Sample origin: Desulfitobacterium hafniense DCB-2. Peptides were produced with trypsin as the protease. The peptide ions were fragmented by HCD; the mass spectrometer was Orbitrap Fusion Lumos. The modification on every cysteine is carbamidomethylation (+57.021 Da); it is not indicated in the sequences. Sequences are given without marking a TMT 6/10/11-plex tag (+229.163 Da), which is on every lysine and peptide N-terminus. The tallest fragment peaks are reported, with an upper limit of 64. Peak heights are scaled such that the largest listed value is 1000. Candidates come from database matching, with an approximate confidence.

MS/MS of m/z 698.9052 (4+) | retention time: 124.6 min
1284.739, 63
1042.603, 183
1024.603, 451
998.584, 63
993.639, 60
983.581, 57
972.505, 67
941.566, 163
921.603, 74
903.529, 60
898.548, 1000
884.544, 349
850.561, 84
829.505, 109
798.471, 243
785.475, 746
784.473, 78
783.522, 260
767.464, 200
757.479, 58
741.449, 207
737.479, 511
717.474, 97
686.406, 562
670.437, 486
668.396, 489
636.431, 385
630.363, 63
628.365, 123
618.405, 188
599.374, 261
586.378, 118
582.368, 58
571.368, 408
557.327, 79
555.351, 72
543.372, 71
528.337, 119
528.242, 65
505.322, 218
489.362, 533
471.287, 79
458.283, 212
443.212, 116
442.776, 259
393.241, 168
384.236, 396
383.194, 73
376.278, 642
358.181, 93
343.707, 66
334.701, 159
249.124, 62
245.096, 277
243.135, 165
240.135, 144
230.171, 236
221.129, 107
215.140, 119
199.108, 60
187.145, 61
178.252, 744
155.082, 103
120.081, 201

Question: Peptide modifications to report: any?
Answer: Yes. What should be reported: oxidation on M8.

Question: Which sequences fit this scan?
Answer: DLIVIDPM[+15.9949]LATGGSATAAITFLK
Probability: 99%

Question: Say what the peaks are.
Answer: 120.08 is Imm-F; 230.17 is intact tag; 358.18 is internal-PM[+15.9949]L; 376.28 is y1; 458.28 is b2; 489.36 is y2; 543.37 is a3; 571.37 is b3; 636.43 is y3; 670.44 is b4; 737.48 is y4; 783.52 is b5; 850.56 is y5; 898.55 is b6; 921.60 is y6